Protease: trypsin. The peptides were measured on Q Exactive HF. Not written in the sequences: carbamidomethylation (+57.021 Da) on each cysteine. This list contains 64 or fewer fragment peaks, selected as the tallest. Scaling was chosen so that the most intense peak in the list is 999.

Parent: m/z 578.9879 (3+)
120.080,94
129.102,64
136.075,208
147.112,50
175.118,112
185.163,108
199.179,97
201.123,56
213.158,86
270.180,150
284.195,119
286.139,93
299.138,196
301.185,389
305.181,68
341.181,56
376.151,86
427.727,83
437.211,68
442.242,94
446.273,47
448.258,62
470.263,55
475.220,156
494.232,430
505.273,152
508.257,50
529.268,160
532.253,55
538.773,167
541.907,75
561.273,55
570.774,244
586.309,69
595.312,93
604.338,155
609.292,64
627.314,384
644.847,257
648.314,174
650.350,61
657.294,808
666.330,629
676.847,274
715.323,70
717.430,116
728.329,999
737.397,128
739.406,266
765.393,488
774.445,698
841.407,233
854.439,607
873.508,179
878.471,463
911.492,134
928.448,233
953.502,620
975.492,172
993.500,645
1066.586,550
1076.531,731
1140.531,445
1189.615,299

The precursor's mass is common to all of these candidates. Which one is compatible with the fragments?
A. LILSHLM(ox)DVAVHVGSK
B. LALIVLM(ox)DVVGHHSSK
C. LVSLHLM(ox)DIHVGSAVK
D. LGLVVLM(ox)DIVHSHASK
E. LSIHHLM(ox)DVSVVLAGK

Which one? D, LGLVVLM(ox)DIVHSHASK. b and y ions matched: 3 for A, 1 for B, 2 for C, 13 for D and 2 for E.

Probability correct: 99%
Fragment matches: y1 at 147.11; y3 at 305.18; y4 at 442.24; y5 at 529.27; y6 at 666.33; y7 at 765.39; y8 at 878.47; y9 at 993.50; y10 at 1140.53; y10²⁺ at 570.77; y11²⁺ at 627.31; y12²⁺ at 676.85; b3 at 284.20; y1-H2O at 129.10; y6-H2O at 648.31; y9-H2O at 975.49; y10-CH4SO²⁺ at 538.77; y11-CH4SO at 1189.62; y11-CH4SO²⁺ at 595.31; y12-CH4SO²⁺ at 644.85; internal GLV at 270.18; internal LM(ox)D at 376.15; internal VLM(ox)D at 475.22